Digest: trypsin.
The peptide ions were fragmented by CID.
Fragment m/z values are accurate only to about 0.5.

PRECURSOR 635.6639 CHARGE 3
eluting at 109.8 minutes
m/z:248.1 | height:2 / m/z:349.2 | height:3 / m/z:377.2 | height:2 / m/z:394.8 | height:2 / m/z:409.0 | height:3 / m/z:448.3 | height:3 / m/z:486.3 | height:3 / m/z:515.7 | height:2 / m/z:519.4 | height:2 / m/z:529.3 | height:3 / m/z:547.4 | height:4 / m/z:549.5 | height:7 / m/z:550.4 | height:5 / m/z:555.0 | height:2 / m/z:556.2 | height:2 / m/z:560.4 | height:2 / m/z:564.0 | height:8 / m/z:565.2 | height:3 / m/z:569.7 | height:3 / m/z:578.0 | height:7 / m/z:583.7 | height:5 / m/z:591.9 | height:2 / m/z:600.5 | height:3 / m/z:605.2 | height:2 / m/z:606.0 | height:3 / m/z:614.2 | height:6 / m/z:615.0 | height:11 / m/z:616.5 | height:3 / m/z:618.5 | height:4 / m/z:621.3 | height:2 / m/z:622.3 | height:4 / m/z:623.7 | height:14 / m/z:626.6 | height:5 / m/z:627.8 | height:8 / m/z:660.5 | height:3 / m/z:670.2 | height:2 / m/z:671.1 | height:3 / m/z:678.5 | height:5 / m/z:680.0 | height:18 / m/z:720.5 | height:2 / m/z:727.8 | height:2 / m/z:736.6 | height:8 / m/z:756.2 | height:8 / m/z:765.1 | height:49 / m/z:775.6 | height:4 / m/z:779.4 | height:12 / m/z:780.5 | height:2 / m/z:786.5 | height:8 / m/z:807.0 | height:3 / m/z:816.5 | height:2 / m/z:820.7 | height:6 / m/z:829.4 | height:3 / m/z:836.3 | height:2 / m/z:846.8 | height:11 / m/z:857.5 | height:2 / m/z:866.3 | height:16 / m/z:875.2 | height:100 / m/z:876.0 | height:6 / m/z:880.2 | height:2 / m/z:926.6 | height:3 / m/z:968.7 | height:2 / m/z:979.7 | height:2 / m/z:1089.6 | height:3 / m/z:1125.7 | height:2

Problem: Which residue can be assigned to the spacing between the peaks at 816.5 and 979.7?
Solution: The distance between the peaks is 163.2, which fits the residue mass of tyrosine (Y), 163.1.

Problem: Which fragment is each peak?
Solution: 448.3 [y4]; 549.5 [y5]; 678.5 [y6]; 779.4 [y7]; 926.6 [y8]; 1089.6 [y9]; 623.7 [y10(2+)]; 680.0 [y11(2+)]; 736.6 [y12(2+)]; 846.8 [y14(2+)]; 875.2 [y15(2+)]; 547.4 [b6]; 816.5 [b8]; 409.0 [b8(2+)]; 979.7 [b9]; 564.0 [b10(2+)]; 880.2 [b16(2+)]; 866.3 [y15-18(2+)]; 756.2 [b14-18(2+) or y13-18(2+)]; 765.1 [y13(2+) or b14(2+)]; 780.5 [y7+i]

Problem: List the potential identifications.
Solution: {"GVGYGILRYFTETAETK": 0.99}

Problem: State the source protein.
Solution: Surfactin synthase subunit 2 (srfAB, Q04747), residues 3443 to 3459.

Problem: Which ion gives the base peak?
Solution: m/z 875.2 is due to y15(2+), that is, the last 15 residues (GYGILRYFTETAETK), charge 2+.

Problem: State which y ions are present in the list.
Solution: y4, y5, y6, y7, y8, y9, y10, y11, y12, y14 and y15.

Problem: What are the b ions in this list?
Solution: b6, b8, b9, b10 and b16.